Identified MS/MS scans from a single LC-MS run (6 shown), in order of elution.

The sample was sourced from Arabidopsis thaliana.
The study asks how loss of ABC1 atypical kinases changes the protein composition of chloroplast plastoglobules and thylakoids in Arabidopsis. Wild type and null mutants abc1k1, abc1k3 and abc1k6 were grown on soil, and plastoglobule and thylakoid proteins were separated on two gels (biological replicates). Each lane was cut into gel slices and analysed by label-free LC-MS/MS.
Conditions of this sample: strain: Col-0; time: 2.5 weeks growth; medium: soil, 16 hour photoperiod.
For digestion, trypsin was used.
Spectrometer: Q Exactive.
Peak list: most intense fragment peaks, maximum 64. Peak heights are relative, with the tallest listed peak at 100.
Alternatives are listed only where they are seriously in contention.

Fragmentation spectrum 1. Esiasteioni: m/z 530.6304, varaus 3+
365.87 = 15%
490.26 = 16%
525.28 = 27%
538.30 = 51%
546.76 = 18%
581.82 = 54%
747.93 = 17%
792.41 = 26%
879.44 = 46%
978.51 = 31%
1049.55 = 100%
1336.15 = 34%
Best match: ISNIIAVSSC[+57.0215]KGGVGK [0.90]
Modified residues: carbamidomethylation on C10
Matched intensity: 65%
Residues whose order the peaks leave open: I1-I4, S9-K16
Fragment ions: 1049.55 -> y11 | 581.82 -> y12^2+ | 879.44 -> y9 | 978.51 -> y10 | 525.28 -> y11^2+ | 792.41 -> y8

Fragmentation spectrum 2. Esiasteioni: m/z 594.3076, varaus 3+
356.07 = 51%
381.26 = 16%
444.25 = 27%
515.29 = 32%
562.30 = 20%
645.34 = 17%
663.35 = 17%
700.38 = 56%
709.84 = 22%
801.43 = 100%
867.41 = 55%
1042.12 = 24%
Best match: RYLETM[+15.9949]GLTGQATAPR [0.90]
Modified residues: oxidation on M6
Matched intensity: 74%
Residues whose order the peaks leave open: R1-E4, M6-G7, G10-Q11, T13-R16
Fragment ions: 801.43 -> y8 | 700.38 -> y7 | 867.41 -> b7 | 515.29 -> y5 | 444.25 -> y4 | 562.30 -> b4 | 663.35 -> b5 | 645.34 -> b5-H2O

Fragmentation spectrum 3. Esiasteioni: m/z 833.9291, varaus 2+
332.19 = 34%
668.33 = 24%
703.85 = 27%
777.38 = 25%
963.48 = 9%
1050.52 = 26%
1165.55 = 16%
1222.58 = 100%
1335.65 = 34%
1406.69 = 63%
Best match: IFALGDSSSLRDSNGK [0.90]
Modified residues: none
Matched intensity: 100%
Residues whose order the peaks leave open: S8-K16
Fragment ions: 1222.58 -> y12 | 1406.69 -> y14 | 1335.65 -> y13 | 332.19 -> b3 | 703.85 -> y14^2+ | 1050.52 -> y10 | 777.38 -> y15^2+ | 668.33 -> y13^2+ | 1165.55 -> y11 | 963.48 -> y9

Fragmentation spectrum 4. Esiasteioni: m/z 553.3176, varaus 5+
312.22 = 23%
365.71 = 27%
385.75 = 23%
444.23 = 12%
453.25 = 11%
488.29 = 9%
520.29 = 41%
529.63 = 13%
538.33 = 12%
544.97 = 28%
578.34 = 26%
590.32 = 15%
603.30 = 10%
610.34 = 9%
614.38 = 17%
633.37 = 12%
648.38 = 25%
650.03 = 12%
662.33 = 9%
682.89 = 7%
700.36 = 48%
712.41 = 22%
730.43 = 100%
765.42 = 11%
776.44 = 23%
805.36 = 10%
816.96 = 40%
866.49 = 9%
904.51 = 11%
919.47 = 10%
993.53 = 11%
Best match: EGKKIIFTNVGNPHALGQKPLTFPR [0.90]
Modified residues: none
Matched intensity: 50%
Residues whose order the peaks leave open: E1-N9, G11-P13, A15-K19, T22-R25
Fragment ions: 730.43 -> y6 | 520.29 -> y4 | 816.96 -> y15^2+ | 544.97 -> y15^3+ | 365.71 -> y6^2+ | 712.41 -> y6-H2O | 614.38 -> y11^2+ | 633.37 -> y5 | 538.33 -> b5-H2O | 866.49 -> y16^2+ | 682.89 -> y12^2+

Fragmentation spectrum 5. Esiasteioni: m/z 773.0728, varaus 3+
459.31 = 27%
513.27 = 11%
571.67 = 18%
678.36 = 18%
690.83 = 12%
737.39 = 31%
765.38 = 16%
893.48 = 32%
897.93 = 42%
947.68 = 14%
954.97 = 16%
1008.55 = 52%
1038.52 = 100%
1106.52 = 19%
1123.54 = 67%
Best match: KLPAIGGSGGVAWDDGVYDGVRK [0.90]
Modified residues: none
Matched intensity: 70%
Residues whose order the peaks leave open: K1-L2, P3-I5, G6-V11, A12-W13, G16-V17, Y18-D19, G20-K23
Fragment ions: 1038.52 -> y21^2+ | 1123.54 -> y10 | 897.93 -> y18^2+ | 893.48 -> y8 | 737.39 -> y6 | 459.31 -> y4 | 1106.52 -> y10-NH3 | 690.83 -> y12^2+

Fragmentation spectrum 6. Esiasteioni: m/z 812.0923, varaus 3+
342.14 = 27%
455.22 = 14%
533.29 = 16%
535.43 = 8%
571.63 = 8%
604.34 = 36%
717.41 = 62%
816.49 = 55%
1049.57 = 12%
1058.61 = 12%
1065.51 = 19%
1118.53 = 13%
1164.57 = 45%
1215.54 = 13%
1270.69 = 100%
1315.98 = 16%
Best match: AKEFMNSGSLVPDEIVIAMVAGR [0.90]
Modified residues: none
Matched intensity: 76%
Residues whose order the peaks leave open: A1-L10, P12-D13, E14-I15, M19-R23
Fragment ions: 1270.69 -> y12 | 717.41 -> y7 | 816.49 -> y8 | 1164.57 -> b11 | 604.34 -> y6 | 1065.51 -> b10 | 533.29 -> y5 | 1058.61 -> y10